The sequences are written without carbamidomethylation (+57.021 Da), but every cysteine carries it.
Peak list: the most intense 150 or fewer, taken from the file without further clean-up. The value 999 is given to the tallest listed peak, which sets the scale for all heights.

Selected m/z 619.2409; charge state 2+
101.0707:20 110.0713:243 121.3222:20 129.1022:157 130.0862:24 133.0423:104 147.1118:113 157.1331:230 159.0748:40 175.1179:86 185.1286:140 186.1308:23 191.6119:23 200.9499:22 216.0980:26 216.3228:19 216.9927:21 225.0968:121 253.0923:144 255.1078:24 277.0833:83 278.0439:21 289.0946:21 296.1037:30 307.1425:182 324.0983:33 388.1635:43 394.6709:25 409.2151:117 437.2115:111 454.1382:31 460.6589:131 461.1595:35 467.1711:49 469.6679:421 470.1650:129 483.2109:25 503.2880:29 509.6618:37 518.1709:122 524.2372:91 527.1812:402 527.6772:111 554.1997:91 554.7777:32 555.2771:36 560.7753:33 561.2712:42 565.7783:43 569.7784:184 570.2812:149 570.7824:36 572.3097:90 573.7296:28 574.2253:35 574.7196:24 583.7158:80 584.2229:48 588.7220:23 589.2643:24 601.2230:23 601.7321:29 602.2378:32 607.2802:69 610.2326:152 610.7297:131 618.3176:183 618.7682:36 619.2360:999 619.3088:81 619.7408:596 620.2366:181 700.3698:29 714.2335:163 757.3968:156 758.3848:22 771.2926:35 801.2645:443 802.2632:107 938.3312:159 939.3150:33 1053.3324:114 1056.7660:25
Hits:
1. ALDHSCSCCK (prob. 0.99)
Theoretical neutral mass: 1236.4686 Da
Matched intensity: 74%
Backbone bonds with an ion: 9 of 9
Species: Homo sapiens
Labelled peaks:
147.1118	y1
307.1425	y2
467.1711	y3
554.1997	y4
714.2335	y5
801.2645	y6
938.3312	y7
469.6679	y7 2+
1053.3324	y8
527.1812	y8 2+
583.7158	y9 2+
185.1286	b2
437.2115	b4
524.2372	b5
771.2926	b7
129.1022	y1-H2O
130.0862	y1-NH3
460.6589	y7-H2O 2+
518.1709	y8-H2O 2+
574.7196	y9-H2O 2+
157.1331	a2
409.2151	a4
610.2326	prec-H2O 2+
619.2360	prec 2+
225.0968	int HS
253.0923	int DH
110.0713	imm H
133.0423	imm C(cam)
186.1308	b2 isotope
461.1595	y7-H2O 2+ isotope
470.1650	y7 2+ isotope
584.2229	y9 2+ isotope
610.7297	prec-H2O 2+ isotope
619.7408	prec 2+ isotope
620.2366	prec 2+ 2nd isotope
802.2632	y6 isotope

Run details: The sample derives from Homo sapiens. Peptides were fragmented with HCD.